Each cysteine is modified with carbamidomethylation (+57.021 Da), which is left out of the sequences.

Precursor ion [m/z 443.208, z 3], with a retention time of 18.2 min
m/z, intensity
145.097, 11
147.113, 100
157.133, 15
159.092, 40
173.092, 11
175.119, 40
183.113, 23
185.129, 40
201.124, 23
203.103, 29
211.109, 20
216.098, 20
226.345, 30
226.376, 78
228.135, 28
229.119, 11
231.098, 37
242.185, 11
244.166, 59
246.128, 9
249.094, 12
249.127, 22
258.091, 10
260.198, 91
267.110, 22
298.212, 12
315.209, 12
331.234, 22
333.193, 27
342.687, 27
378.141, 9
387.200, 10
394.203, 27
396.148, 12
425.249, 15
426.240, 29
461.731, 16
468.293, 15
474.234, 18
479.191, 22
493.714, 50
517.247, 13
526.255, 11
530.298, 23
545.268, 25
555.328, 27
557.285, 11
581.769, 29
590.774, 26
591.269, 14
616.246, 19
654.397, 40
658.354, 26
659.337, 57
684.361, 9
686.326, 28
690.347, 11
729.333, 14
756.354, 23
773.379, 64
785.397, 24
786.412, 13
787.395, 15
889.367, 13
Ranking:
#1 FEEHVESHWK - almost certain
Molecular formula: C61H82N16O18 | Calculated mass: 1326.5993 Da | Intensity explained: 21% | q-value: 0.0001 | Stretches of unproven order: S7-H8
Explained peaks:
y(1): 147.113
imm(W): 159.092
a(2): 249.127
y(2): 333.193
y(7)^2: 461.731
y(8)-H2O^2: 517.247
y(8)^2: 526.255
y(4): 557.285
y(9)-H2O^2: 581.769
y(9)^2: 590.774
y(5): 686.326
y(6): 785.397

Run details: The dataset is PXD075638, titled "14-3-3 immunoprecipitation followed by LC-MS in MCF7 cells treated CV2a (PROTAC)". The sample was taken from Homo sapiens. Sample conditions: strain: MCF7; material: cells; extract: pan-14-3-3 immunoprecipitation. The enzyme used for digestion was trypsin. Fragmentation was carried out by HCD, with Orbitrap Exploris 480 as the instrument.